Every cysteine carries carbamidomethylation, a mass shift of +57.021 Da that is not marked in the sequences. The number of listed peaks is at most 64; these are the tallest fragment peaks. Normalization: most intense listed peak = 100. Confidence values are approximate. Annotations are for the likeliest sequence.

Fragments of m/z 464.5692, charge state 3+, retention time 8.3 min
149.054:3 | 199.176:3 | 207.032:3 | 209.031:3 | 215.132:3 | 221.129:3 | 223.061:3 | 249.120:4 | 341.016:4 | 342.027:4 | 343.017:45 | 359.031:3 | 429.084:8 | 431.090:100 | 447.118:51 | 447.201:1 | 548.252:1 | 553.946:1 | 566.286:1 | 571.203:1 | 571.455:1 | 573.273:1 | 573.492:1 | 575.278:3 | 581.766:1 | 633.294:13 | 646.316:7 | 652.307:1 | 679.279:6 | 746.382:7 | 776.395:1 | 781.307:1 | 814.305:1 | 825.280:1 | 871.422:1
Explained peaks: 633.29 (y5); 746.38 (y6); 575.28 (b5); 646.32 (b6); 871.42 (b8-17)
Match: KMSEVAIEQNSR
ID confidence: highly likely, 90%
Close rivals: none in contention
Explained intensity: 11%
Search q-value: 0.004
Precursor neutral mass: 1390.686 Da
Stretches of unproven order: K1-V5, E8-R12

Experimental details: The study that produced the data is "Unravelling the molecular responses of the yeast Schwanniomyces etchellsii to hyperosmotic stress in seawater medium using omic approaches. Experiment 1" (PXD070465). Sample conditions: organism: Schwanniomyces etchellsii; strain: CECT 11406; material: yeast cells. Proteins were cut into peptides with trypsin. Acquisition instrument: TripleTOF 6600+.